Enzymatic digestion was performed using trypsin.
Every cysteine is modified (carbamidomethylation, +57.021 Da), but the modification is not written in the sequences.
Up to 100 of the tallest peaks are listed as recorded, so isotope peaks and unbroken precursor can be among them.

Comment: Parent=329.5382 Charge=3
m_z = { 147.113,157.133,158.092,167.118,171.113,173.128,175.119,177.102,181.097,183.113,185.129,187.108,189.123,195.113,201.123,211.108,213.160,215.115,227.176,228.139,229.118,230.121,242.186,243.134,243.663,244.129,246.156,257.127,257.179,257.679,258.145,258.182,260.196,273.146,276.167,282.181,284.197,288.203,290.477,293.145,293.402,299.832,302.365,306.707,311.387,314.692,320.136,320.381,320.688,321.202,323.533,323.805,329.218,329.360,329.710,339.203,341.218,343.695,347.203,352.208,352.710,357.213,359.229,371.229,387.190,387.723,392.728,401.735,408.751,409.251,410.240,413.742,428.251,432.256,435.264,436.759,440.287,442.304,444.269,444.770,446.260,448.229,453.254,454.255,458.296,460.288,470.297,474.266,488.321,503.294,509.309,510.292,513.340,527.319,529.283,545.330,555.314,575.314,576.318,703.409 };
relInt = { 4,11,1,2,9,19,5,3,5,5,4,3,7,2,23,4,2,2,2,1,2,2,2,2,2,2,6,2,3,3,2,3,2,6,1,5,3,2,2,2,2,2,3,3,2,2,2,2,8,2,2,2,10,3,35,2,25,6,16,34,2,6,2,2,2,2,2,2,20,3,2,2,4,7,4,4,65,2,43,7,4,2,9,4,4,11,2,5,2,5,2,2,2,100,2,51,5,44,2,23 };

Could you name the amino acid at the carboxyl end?
Arginine, written R.

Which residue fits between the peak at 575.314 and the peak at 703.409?
The interval measures 128.095 and matches lysine (K), residue mass 128.095.

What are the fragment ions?
175.119 is y1 +R | 246.156 is y2 +A | 347.203 is y3 +T | 460.288 is y4 +I | 575.314 is y5 +D | 703.409 is y6 +K | 352.208 is y6++ | 408.751 is y7++ +I | 444.269 is y8++ +A | 171.113 is b2 +VA | 284.197 is b3 +I | 527.319 is b5 +KD | 371.229 is b7++ +IT | 158.092 is y1-NH3 | 343.695 is y6-NH3++ | 435.264 is y8-H2O++ | 509.309 is b5-H2O | 510.292 is b5-NH3 | 323.533 is precursor-H2O+++ | 157.133 is int(AI-CO) | 185.129 is int(AI) | 201.123 is int(DI-CO) | 229.118 is int(DI) | 242.186 is int(IK) | 244.129 is int(KD) | 357.213 is int(IKD) | 428.251 is int(AIKD) | 470.297 is int(IKDI) | 352.710 is y6++ iso1 | 409.251 is y7++ iso1 | 444.770 is y8++ iso1 | 576.318 is y5 iso1

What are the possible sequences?
#1 VAIKDITAR 99%